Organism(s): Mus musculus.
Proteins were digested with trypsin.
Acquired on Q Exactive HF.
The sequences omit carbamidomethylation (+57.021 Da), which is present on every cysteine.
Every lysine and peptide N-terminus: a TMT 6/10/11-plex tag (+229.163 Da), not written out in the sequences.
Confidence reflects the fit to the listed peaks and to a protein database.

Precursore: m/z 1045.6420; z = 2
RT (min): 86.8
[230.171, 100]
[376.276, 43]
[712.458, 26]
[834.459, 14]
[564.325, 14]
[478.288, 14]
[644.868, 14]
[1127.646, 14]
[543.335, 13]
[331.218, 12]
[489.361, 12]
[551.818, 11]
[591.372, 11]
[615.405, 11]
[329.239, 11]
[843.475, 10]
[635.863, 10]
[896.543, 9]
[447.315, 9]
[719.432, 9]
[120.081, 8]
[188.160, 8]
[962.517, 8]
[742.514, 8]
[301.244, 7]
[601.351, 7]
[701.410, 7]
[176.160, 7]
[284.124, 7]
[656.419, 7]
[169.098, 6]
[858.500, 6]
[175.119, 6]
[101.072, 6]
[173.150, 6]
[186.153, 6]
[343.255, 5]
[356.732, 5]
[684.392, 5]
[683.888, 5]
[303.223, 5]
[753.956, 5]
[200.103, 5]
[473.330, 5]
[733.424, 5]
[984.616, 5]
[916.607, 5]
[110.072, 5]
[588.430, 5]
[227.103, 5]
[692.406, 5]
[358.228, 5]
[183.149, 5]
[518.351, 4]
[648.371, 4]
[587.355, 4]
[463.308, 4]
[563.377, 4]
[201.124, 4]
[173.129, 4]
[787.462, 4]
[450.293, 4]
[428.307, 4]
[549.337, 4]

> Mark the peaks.
* 376.276 = y1
* 489.361 = y2
* 588.430 = y3
* 916.607 = y6
* 331.218 = b1
* 478.288 = b2
* 591.372 = b3
* 719.432 = b4
* 834.459 = b5
* 962.517 = b6
* 303.223 = a1
* 450.293 = a2
* 563.377 = a3
* 101.072 = imm(Q)
* 120.081 = imm(F)
* 230.171 = tag ion

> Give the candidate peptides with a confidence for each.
{"TFLQDQLVSLQVLK": 0.99}